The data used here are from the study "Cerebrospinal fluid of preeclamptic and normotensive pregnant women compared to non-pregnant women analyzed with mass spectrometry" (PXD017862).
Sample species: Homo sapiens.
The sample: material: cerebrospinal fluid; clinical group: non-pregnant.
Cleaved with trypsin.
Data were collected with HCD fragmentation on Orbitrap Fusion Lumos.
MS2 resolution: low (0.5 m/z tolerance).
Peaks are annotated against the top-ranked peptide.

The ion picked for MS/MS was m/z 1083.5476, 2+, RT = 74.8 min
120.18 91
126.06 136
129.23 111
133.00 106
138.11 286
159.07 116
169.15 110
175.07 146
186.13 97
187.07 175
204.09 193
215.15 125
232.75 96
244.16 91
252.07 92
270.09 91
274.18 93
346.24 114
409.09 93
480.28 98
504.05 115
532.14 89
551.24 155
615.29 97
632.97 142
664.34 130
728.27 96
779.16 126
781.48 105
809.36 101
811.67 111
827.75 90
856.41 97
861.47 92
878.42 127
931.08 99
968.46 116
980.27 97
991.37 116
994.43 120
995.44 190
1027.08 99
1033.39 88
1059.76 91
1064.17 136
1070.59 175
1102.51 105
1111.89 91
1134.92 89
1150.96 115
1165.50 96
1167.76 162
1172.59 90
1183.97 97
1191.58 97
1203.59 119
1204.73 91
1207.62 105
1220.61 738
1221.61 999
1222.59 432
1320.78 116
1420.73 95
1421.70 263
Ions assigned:
* 175.07 = y1+
* 409.09 = y3+
* 809.36 = y7+
* 994.43 = y9+
* 1220.61 = y11+
* 1420.73 = y13+
* 232.75 = b2+
* 346.24 = b3+
* 532.14 = b4+
* 632.97 = b5+
* 1172.59 = b10+
* 1203.59 = y11-NH3+
* 615.29 = b5-H2O+
* 728.27 = b6-H2O+
* 504.05 = a4+ or y4-H2O+
* 120.18 = imm F
* 159.07 = imm W
* 1204.73 = y11-NH3+ iso1
Putative IDs:
- ECIWTITVPEGQTVSLSFR | very high
PTMs: none
Calculated monoisotopic mass: 2165.0827 Da
Precursor mass error: -0.9 ppm
Share of listed intensity explained: 27%
Bonds covered: 10 of 18
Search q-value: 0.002
Protein: Procollagen C-endopeptidase enhancer 1 (PCOLCE, Q15113)
Location: 62-80
Order not fixed by the main ion series: E1-C2, T7-V8, P9-E10, G11-Q12, T13-L16, S17-F18